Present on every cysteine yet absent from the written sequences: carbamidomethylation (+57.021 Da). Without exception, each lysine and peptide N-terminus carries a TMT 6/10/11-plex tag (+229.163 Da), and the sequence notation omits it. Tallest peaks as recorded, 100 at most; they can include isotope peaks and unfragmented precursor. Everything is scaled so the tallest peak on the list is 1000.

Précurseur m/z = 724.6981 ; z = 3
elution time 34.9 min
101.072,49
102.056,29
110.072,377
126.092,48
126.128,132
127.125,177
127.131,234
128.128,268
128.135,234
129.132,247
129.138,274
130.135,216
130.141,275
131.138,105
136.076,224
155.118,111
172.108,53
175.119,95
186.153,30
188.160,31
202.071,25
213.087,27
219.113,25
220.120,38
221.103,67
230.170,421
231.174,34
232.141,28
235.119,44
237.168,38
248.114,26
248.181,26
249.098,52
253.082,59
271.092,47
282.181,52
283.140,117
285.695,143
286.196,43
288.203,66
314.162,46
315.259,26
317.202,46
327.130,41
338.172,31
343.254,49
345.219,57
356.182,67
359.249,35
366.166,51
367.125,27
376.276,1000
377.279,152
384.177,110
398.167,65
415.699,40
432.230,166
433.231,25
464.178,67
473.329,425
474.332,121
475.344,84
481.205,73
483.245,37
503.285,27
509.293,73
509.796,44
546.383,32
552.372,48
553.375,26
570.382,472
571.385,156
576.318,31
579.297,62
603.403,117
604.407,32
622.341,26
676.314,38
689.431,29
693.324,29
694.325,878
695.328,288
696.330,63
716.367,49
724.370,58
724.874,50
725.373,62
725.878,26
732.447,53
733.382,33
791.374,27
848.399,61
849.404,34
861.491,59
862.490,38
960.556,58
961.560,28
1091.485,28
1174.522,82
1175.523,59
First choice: SDFDPGQDT[-18.0106]YQHPPK
How sure: 65%
Not ruled out: SDFDPGQD[-18.0106]TYQHPPK (25%)
Positional isomers that this scan does not fully resolve.
Neutral mass: 2171.072 Da
Labelled peaks, taking the likeliest candidate: immonium Q = 101.072 | immonium H = 110.072 | tag reporter = 126.128 | tag reporter = 127.125 | tag reporter = 127.131 | tag reporter = 128.128 | tag reporter = 128.135 | tag reporter = 129.132 | tag reporter = 129.138 | tag reporter = 130.135 | tag reporter = 130.141 | tag reporter = 131.138 | immonium Y = 136.076 | int DP = 213.087 | tag ion = 230.170 | tag ion isotope = 231.174 | int HP = 235.119 | y2^2 = 237.168 | int PGQ = 283.140 | y3^2 = 285.695 | y3^2 isotope = 286.196 | b1 = 317.202 | int QDT[-18.0106] = 327.130 | y1-NH3 = 359.249 | y1 = 376.276 | y1 isotope = 377.279 | int DPGQ = 398.167 | b2 = 432.230 | b2 isotope = 433.231 | y2 = 473.329 | y2 isotope = 474.332 | int PGQDT[-18.0106] = 481.205 | y3-H2O = 552.372 | y3-H2O isotope = 553.375 | y3 = 570.382 | y3 isotope = 571.385 | b3 = 579.297 | b4-H2O = 676.314 | y4-H2O = 689.431 | b4 = 694.325 | b4 isotope = 695.328 | b4 2nd isotope = 696.330 | b5 = 791.374 | b6 = 848.399 | b6 isotope = 849.404 | b8 = 1091.485 | b9 = 1174.522 | b9 isotope = 1175.523

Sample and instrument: This sample is of Mus musculus origin. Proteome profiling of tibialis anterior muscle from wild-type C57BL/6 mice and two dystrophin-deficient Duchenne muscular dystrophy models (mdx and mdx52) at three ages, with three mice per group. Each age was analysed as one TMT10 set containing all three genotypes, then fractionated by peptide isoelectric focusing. Proteins were digested with trypsin. Setup: Q Exactive, HCD.